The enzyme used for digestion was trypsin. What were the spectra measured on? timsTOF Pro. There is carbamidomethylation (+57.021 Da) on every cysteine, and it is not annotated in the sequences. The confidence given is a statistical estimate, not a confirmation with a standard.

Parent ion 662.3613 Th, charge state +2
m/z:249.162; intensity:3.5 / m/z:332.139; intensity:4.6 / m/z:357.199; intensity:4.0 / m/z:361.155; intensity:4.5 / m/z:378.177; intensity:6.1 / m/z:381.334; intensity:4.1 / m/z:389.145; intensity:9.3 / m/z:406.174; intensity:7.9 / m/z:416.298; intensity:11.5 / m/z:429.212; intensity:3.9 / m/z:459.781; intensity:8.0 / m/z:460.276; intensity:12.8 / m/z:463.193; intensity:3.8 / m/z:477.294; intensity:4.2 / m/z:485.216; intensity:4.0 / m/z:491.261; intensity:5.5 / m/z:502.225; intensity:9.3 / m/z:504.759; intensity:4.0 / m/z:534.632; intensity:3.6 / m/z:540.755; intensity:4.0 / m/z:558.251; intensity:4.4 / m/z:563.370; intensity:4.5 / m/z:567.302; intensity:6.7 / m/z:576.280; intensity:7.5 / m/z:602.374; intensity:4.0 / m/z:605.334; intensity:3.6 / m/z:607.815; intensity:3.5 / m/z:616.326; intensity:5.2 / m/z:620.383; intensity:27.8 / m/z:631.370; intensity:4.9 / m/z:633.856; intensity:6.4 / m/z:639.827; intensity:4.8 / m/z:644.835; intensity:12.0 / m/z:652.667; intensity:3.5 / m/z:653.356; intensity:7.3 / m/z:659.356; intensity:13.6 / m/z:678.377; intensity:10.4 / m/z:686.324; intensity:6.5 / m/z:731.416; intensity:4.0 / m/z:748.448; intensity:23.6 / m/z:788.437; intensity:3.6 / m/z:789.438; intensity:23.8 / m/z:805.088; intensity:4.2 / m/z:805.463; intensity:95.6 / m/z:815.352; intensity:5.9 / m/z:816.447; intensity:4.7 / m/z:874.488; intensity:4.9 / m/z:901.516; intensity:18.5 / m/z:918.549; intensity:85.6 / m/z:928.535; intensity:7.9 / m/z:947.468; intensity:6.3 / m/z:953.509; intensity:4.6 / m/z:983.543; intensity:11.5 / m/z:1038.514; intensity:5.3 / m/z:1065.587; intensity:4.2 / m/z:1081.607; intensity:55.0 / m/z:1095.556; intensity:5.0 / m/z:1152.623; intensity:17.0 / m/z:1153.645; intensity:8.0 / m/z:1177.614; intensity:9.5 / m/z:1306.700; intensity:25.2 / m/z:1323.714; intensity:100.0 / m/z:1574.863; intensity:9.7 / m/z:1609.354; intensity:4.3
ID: GNAYLGQGFRIK (near certain, 99%)
Mods: none
Bond coverage: 9 of 11
Labelled peaks:
y3+: 416.298
y4+: 563.370
y5+: 620.383
y6+: 748.448
y7+: 805.463
y8+: 918.549
y8++: 459.781
y9+: 1081.607
y11++: 633.856
b4+: 406.174
b6+: 576.280
b11+: 1177.614
y6-NH3+: 731.416
y7-NH3+: 788.437
y8-NH3+: 901.516
b4-NH3+: 389.145
b5-NH3+: 502.225
b7-H2O+: 686.324
a4+: 378.177
parent-H2O++: 653.356
parent+: 1323.714